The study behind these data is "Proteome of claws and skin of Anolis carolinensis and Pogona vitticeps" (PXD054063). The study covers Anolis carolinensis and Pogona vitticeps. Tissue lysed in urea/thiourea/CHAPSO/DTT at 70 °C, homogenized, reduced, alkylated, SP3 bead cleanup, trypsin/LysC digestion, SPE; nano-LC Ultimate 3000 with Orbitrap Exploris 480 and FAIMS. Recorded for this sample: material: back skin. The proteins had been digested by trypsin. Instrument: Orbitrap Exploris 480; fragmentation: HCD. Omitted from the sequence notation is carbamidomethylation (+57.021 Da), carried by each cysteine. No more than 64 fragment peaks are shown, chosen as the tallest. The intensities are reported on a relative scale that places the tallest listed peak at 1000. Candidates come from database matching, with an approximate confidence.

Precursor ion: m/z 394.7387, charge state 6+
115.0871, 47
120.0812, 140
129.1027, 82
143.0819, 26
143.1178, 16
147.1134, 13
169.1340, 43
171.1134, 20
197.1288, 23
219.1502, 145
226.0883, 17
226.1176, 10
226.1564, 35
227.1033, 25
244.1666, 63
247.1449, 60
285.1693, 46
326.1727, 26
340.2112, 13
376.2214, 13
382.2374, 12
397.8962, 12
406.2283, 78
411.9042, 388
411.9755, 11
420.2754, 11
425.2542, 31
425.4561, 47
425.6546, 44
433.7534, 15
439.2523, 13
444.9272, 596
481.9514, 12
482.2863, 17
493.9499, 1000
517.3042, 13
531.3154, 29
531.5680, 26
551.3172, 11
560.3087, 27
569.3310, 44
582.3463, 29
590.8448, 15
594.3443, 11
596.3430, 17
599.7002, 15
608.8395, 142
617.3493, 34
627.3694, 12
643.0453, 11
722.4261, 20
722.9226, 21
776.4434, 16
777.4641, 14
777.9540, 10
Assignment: VAAPVEPKKPERPPAKVPEVPK
Confidence: 90%
Lower-ranked matches: none
Modified residues: none
Explained intensity: 12%
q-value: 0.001
Source protein: Titin (TTN, A0ABM5EUM0)
Position in protein: 12840-12861
Taxon: Pogona vitticeps
Precursor neutral mass: 2362.389 Da
Annotated peaks: 129.1027 y1-H2O, 143.1178 a2, 147.1134 y1, 171.1134 b2, 226.1564 y2-H2O, 244.1666 y2, 285.1693 y5++, 481.9514 y13+++, 482.2863 y13+++ iso1, 551.3172 y5-H2O, 569.3310 y5, 599.7002 y16+++, 722.4261 y13++, 722.9226 y13++ iso1, 777.4641 y14-H2O++, 777.9540 y14-NH3++